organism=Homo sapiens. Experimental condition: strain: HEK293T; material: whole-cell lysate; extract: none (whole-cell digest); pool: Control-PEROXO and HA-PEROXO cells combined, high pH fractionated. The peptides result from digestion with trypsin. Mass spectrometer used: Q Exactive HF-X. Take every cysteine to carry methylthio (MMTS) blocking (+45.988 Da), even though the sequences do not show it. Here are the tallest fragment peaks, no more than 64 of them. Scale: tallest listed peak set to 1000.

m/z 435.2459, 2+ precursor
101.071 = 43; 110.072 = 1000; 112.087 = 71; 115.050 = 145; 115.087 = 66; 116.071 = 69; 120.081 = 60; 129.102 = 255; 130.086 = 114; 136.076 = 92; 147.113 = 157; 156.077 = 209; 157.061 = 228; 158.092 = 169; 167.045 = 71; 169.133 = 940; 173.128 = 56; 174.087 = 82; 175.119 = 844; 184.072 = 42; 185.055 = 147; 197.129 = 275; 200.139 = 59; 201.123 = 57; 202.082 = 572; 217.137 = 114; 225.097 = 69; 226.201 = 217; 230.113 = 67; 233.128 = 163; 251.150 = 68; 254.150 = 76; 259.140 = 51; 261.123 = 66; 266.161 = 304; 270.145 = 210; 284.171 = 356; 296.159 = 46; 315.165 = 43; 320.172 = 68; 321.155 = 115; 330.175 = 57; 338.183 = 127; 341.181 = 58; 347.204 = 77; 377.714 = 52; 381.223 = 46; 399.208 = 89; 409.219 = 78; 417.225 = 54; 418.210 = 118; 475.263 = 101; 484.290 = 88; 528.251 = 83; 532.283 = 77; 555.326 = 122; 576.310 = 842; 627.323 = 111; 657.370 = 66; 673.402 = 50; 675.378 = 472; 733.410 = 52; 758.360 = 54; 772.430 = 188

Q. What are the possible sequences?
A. SNLASIHK, 98%

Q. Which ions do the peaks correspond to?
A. 147.113 (y1); 284.171 (y2); 484.290 (y4); 555.326 (y5); 202.082 (b2); 315.165 (b3); 129.102 (y1-H2O); 130.086 (y1-NH3); 266.161 (y2-H2O); 184.072 (b2-H2O); 185.055 (b2-NH3); 174.087 (a2); 320.172 (int(SIH-H2O)); 338.183 (int(SIH)); 409.219 (int(ASIH)); 110.072 (imm. H)

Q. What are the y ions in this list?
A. y1, y2, y4 and y5.

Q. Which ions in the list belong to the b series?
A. b2 and b3.

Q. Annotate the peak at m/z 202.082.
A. The peak at m/z 202.082 comes from b2, that is, the first 2 residues (SN), charge 1+.